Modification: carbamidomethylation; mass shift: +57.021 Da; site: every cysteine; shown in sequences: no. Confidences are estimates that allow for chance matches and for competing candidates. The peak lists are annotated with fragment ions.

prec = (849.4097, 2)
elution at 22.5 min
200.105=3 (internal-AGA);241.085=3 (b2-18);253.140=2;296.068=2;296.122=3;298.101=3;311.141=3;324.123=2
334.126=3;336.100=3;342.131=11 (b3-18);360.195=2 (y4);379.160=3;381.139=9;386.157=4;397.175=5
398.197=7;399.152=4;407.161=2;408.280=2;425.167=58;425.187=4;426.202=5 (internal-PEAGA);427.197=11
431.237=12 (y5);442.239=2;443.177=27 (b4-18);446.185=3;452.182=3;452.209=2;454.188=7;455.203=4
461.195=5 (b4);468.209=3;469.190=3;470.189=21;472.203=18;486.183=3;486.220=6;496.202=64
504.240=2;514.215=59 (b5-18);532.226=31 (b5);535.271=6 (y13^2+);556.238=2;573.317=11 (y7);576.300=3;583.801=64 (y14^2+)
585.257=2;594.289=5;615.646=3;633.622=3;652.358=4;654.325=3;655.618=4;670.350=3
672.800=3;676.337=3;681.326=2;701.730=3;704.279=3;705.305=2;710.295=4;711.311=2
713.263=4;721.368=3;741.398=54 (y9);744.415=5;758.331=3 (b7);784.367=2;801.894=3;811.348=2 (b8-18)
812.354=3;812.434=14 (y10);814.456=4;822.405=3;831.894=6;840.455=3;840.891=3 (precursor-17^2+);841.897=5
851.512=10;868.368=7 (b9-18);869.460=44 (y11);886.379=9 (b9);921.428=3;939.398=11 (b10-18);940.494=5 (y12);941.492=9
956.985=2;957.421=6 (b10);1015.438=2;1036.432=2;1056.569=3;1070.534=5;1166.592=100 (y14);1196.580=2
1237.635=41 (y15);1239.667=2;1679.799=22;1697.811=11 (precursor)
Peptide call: [+42.0106]-TDTTAPEAGAPAAAAGGAR
Confidence in the match: very strong
Not ruled out: n/a
Mods: acetylation on the N-terminus | Monoisotopic mass: 1696.8016 Da | Error: +1.9 ppm | Share of listed intensity explained: 56% | Bonds covered: 10 of 18 | From protein: Small ribosomal subunit protein bS18 (rpsR, B8GVN5) | Location: 2-20 | Neutral mass: 1696.805 Da | Stretches of unproven order: T1-T4, P11-A12, G16-R19

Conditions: Sampled organism(s): Caulobacter vibrioides NA1000. The sample: strain: NA1000; material: whole cells. Proteolysis was carried out with trypsin. Note that the instrument was timsTOF Pro.